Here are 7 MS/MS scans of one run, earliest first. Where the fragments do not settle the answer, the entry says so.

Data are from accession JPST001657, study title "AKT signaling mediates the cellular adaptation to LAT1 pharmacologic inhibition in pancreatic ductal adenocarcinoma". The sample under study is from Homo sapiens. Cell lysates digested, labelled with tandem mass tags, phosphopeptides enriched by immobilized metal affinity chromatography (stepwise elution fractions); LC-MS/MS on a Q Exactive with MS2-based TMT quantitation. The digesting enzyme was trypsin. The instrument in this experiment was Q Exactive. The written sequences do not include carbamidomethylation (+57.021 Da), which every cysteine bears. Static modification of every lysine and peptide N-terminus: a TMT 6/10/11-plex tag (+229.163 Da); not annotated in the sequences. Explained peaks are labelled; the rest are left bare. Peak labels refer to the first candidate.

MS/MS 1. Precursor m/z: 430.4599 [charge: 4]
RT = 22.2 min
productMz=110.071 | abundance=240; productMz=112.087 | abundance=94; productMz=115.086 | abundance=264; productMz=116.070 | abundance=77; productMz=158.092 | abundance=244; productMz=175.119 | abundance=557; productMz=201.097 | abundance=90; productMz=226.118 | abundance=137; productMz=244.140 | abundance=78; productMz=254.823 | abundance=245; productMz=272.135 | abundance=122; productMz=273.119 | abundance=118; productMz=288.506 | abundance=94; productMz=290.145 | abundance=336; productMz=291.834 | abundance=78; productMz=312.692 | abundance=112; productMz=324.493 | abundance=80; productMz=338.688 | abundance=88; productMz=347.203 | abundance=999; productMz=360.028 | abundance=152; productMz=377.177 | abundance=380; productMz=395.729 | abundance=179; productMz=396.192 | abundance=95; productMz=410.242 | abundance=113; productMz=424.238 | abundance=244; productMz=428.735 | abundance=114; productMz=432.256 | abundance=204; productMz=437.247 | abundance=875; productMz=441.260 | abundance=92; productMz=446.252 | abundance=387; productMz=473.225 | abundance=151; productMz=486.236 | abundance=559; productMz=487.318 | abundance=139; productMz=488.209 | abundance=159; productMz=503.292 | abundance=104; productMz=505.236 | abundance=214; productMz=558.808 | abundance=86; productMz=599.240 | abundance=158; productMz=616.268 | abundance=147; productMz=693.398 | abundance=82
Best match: no confident match

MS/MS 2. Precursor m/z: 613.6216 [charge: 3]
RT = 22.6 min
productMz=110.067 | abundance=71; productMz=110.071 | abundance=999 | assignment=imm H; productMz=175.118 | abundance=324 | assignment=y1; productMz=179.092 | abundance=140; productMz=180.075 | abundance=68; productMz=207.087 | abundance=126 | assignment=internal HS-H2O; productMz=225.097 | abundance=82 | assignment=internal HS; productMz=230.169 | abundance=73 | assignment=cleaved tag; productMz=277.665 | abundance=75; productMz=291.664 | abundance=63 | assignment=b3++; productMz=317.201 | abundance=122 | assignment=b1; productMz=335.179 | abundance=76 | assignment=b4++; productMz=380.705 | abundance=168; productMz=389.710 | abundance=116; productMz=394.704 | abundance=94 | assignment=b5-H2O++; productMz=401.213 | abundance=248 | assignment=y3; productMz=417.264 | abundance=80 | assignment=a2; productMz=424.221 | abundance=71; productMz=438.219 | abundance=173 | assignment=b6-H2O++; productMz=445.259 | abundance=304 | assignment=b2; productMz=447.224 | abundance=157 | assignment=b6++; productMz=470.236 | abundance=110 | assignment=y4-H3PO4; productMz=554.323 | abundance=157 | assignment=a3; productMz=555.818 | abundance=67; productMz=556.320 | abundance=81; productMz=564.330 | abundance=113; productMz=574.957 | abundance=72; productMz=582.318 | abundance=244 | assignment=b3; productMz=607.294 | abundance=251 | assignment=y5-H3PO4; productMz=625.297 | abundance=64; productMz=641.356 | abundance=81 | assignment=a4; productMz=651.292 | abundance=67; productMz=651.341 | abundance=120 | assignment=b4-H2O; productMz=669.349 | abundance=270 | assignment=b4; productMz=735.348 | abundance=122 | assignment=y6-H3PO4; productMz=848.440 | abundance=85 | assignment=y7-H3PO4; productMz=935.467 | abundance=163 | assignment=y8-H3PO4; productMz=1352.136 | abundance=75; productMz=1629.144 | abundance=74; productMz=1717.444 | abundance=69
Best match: SQHSHSIQHS[Phospho]PER, confident, 99%
PTMs: phosphorylation on S10
Formula: C70[13C]4H117N25[15N]O27P
Calculated monoisotopic mass: 1837.8424 Da

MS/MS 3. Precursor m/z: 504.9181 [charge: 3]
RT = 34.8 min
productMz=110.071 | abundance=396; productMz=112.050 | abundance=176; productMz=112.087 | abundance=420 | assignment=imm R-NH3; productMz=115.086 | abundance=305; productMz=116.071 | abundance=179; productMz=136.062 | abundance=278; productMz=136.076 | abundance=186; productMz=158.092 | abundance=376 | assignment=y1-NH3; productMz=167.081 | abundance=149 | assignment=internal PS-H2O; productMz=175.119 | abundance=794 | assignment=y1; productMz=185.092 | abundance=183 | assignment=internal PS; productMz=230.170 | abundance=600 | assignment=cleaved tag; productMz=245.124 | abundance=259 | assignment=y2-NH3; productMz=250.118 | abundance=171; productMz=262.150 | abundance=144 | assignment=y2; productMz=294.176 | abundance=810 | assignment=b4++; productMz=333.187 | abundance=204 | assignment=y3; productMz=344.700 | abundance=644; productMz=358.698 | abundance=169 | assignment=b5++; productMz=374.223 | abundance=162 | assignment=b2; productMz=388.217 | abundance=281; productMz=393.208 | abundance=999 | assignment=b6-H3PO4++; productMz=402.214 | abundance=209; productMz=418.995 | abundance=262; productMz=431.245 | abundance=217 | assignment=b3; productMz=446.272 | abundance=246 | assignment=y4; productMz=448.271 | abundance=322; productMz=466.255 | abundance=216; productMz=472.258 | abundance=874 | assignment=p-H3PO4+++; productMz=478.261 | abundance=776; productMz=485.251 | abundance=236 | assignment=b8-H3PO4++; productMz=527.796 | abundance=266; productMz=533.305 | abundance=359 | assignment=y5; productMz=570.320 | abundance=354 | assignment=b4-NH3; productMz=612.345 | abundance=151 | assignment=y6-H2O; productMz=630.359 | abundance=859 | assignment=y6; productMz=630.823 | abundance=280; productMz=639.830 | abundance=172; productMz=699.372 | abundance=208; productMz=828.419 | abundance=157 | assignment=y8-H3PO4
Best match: GSGRES[Phospho]PSLASR, confident, 99%
PTMs: phosphorylation on S6
Formula: C55[13C]4H103N19[15N]O24P
Calculated monoisotopic mass: 1511.7296 Da

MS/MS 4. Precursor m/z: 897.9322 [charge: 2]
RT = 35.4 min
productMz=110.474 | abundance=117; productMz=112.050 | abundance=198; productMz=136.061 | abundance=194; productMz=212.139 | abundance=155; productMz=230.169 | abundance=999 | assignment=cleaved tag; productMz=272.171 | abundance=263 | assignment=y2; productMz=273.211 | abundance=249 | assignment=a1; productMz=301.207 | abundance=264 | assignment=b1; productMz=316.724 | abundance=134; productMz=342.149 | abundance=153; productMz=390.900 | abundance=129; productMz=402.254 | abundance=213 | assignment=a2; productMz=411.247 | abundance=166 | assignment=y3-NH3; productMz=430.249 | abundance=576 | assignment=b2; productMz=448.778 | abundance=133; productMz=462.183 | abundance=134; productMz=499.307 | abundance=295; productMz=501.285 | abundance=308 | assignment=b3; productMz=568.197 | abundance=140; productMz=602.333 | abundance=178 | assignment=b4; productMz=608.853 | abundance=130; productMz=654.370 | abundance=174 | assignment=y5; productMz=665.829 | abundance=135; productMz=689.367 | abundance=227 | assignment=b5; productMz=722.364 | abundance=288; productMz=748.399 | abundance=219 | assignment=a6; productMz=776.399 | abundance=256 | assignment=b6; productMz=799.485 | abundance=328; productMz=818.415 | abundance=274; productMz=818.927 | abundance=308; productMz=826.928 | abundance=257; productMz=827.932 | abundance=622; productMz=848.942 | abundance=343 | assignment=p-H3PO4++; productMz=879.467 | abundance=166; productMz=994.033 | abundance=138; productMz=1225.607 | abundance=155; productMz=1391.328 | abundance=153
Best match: AEATSSPTS[Phospho]PERPR, probable, 85%; or AEATSSPT[Phospho]SPERPR, unlikely, 10%
Positional isomers that this scan does not fully resolve.
PTMs: phosphorylation on S9
Formula: C68[13C]4H121N21[15N]O29P
Calculated monoisotopic mass: 1793.8512 Da

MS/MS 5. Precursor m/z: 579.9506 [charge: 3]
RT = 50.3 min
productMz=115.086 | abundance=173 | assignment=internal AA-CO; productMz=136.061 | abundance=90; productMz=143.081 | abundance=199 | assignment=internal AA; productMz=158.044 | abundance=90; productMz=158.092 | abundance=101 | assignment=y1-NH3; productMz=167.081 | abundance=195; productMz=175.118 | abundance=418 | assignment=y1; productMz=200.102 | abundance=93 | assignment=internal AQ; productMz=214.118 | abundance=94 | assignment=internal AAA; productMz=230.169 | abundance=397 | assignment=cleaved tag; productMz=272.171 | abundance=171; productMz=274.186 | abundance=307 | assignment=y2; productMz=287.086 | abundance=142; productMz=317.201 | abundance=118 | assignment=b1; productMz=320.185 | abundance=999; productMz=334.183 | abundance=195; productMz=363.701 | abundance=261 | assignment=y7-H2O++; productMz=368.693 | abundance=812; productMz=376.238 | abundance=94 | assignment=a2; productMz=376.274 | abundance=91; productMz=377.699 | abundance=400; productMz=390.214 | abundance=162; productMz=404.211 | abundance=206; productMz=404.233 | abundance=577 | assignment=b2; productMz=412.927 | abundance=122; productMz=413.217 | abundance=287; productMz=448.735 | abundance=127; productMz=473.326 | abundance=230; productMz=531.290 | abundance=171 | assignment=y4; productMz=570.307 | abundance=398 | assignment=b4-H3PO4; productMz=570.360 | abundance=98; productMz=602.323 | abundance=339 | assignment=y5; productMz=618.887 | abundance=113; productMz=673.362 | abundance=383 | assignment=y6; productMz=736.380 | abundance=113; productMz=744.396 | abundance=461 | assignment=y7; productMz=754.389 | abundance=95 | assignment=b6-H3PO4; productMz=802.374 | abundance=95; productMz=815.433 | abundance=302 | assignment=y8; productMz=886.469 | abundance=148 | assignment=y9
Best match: SSPS[Phospho]PSAAAAAQEVR, probable, 95%
PTMs: phosphorylation on S4
Formula: C66[13C]4H118N20[15N]O28P
Calculated monoisotopic mass: 1736.8297 Da

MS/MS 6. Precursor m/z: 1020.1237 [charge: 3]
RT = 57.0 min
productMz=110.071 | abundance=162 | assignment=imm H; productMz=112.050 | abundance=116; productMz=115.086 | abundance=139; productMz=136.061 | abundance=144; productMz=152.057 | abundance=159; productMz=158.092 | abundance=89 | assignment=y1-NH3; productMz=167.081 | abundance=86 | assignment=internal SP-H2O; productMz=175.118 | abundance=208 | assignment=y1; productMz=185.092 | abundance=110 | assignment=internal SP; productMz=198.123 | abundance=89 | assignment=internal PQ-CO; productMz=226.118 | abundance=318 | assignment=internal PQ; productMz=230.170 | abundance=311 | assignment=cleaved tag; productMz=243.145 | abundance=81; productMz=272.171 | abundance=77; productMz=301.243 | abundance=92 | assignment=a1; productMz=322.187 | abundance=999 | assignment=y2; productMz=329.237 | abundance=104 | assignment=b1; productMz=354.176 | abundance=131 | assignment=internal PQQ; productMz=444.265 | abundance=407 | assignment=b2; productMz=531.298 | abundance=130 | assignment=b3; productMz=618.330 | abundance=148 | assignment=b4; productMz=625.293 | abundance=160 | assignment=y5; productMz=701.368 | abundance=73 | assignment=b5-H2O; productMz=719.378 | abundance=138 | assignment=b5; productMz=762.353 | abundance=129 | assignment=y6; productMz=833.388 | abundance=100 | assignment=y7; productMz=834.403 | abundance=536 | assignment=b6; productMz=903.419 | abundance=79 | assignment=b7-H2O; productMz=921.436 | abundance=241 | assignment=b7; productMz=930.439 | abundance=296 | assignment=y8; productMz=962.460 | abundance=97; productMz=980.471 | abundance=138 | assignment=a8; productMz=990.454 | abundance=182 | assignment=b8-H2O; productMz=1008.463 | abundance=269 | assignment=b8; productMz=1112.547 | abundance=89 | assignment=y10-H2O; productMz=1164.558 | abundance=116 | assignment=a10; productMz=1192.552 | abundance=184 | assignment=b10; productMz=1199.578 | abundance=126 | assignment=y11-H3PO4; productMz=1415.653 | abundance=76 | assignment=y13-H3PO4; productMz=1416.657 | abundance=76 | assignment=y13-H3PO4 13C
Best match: VDSSTN[Deamidated]SSPSPQQSES[Phospho]LSPAHTSDFR, probable, 90%
PTMs: deamidation on N6 and phosphorylation on S16
Formula: C120[13C]4H194N34[15N]O53P
Calculated monoisotopic mass: 3057.3403 Da

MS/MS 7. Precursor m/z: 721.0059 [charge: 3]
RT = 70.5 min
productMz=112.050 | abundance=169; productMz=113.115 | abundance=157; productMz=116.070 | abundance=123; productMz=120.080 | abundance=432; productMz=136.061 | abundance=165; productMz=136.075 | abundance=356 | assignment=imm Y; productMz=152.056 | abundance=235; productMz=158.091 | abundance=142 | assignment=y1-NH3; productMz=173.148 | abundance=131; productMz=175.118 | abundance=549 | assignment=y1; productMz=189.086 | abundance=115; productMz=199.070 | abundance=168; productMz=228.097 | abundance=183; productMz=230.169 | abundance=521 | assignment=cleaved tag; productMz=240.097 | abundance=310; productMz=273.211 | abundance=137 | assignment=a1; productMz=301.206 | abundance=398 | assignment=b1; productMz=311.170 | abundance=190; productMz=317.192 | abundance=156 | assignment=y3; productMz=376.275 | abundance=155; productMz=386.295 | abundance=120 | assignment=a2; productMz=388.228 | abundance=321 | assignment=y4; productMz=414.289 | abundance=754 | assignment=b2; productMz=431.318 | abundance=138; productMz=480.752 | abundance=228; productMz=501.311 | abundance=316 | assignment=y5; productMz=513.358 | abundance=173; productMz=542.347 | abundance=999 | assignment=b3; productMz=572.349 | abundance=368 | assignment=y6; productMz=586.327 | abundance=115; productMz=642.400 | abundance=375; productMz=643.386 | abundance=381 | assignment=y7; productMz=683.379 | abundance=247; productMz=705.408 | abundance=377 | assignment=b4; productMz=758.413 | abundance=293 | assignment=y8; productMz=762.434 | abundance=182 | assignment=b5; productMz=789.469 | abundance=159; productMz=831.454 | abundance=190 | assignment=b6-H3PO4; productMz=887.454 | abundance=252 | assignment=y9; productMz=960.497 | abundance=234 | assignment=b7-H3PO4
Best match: ALQYGS[Phospho]ESEEDAALAAAR, probable, 90%; or ALQYGSES[Phospho]EEDAALAAAR, unlikely, 5%
Positional isomers that this scan does not fully resolve.
PTMs: phosphorylation on S6
Formula: C85[13C]4H143N23[15N]O36P
Calculated monoisotopic mass: 2159.9939 Da